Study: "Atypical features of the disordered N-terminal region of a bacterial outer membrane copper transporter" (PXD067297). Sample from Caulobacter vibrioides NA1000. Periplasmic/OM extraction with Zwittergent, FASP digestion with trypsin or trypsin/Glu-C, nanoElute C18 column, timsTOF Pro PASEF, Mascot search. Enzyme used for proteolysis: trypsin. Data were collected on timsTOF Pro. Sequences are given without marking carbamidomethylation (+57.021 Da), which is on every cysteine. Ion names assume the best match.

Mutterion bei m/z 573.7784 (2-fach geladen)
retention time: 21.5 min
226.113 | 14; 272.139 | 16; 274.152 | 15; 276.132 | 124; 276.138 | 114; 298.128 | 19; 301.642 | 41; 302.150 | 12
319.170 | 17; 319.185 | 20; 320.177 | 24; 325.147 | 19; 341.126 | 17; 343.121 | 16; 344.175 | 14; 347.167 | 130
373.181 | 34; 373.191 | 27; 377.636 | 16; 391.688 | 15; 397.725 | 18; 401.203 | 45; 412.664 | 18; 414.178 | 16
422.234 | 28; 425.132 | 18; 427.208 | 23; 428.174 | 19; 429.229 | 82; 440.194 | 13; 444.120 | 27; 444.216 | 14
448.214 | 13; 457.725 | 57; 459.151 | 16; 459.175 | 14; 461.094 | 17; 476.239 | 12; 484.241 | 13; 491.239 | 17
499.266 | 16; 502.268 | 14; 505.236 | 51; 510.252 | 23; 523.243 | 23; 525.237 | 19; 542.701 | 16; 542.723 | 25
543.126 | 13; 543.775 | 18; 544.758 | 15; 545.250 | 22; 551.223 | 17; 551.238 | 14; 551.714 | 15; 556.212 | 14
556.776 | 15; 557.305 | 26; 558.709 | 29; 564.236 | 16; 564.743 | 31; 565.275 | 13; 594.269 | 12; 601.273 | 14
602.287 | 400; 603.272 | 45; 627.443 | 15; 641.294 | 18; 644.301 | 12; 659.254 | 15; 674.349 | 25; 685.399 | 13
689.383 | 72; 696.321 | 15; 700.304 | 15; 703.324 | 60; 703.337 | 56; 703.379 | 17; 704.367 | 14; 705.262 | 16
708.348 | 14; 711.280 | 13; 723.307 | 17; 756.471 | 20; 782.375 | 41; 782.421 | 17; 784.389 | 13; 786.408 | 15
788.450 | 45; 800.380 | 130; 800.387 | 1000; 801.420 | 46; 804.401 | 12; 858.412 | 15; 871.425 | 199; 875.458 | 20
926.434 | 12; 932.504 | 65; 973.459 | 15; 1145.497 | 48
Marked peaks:
- y4, 448.214
- y5, 505.236
- y6, 602.287
- y7, 703.337
- y8, 800.387
- y9, 871.425
- b3, 276.132
- b4, 347.167
- b5, 444.216
- y2-H2O, 272.139
- y8-H2O, 782.375
- y8-H2O(2+), 391.688
- y9-H2O(2+), 427.208
- int. PGSAD, 428.174
Putative peptide: AGFAPTPGSADR
Estimated confidence: 99%
Other possibilities: none close
Modifications: none
Explained intensity: 50%
Backbone bonds with an ion: 6 of 11
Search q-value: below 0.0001
Source protein: Glutathione S-transferase (CCNA_01602, A0A0H3C8D0)
Location: 80-91
Neutral mass: 1145.542 Da
Order not shown by the fragments: A1-F3, S9-R12